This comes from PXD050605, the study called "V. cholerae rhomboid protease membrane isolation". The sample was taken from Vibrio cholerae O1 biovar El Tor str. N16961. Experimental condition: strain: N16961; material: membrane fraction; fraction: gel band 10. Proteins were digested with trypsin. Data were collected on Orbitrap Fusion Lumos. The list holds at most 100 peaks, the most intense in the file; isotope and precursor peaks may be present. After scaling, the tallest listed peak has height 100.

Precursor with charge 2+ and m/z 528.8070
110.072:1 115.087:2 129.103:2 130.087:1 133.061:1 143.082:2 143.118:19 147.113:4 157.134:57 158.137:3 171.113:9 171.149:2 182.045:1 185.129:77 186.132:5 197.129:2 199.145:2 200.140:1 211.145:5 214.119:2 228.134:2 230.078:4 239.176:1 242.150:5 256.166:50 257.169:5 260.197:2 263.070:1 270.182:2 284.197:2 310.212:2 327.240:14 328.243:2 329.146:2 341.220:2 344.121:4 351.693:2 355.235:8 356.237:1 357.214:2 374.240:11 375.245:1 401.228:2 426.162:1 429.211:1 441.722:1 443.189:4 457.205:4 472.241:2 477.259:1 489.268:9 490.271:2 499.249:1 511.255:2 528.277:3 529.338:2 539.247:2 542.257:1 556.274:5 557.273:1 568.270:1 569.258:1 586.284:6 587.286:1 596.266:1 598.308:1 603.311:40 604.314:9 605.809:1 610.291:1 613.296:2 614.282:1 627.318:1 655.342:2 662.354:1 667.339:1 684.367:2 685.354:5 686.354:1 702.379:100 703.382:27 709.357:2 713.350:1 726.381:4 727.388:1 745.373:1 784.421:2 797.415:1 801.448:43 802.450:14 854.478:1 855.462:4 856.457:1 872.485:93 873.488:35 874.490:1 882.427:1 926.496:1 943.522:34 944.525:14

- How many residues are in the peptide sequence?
  10 residues in total.

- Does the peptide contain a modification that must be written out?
  No, there is none to report.

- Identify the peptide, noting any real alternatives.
  LAAVVNDNLK
Confidence in the match: high
Could also be: none in contention

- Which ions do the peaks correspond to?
  * 115.09 = int. AA-CO
* 129.10 = y1-H2O
* 130.09 = y1-NH3
* 143.08 = int. AA
* 143.12 = int. AV-CO
* 147.11 = y1
* 157.13 = a2
* 158.14 = a2 isotope
* 171.11 = int. AV
* 171.15 = int. VV-CO
* 185.13 = b2
* 186.13 = b2 isotope
* 199.15 = int. VV
* 200.14 = int. NL-CO
* 214.12 = int. VN
* 228.13 = int. NL
* 230.08 = int. ND
* 242.15 = int. AAV
* 256.17 = b3
* 257.17 = b3 isotope
* 260.20 = y2
* 270.18 = int. AVV
* 327.24 = a4
* 328.24 = a4 isotope
* 329.15 = int. VND
* 341.22 = int. AAVV
* 344.12 = int. NDN
* 351.69 = y6^2
* 355.24 = b4
* 356.24 = b4 isotope
* 357.21 = y3-NH3
* 374.24 = y3
* 375.25 = y3 isotope
* 401.23 = y7^2
* 443.19 = int. VNDN
* 457.21 = int. NDNL
* 472.24 = y4-NH3
* 489.27 = y4
* 490.27 = y4 isotope
* 586.28 = y5-NH3
* 587.29 = y5-NH3 isotope
* 603.31 = y5
* 604.31 = y5 isotope
* 684.37 = y6-H2O
* 685.35 = y6-NH3
* 686.35 = y6-NH3 isotope
* 702.38 = y6
* 703.38 = y6 isotope
* 784.42 = y7-NH3
* 797.42 = b8
* 801.45 = y7
* 802.45 = y7 isotope
* 854.48 = y8-H2O
* 855.46 = y8-NH3
* 872.49 = y8
* 873.49 = y8 isotope
* 874.49 = y8 2nd isotope
* 926.50 = y9-NH3
* 943.52 = y9
* 944.53 = y9 isotope

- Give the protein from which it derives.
  ParA family protein (VC_2773, Q9KNG6), residues 168 to 177.

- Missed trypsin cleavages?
  No, none.

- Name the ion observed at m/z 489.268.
  Peak at m/z 489.268, assigned y4: the last 4 residues (DNLK), charge 1+.

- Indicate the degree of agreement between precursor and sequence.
  Referenced to the computed m/z of 528.8060, the error is +1.8 ppm.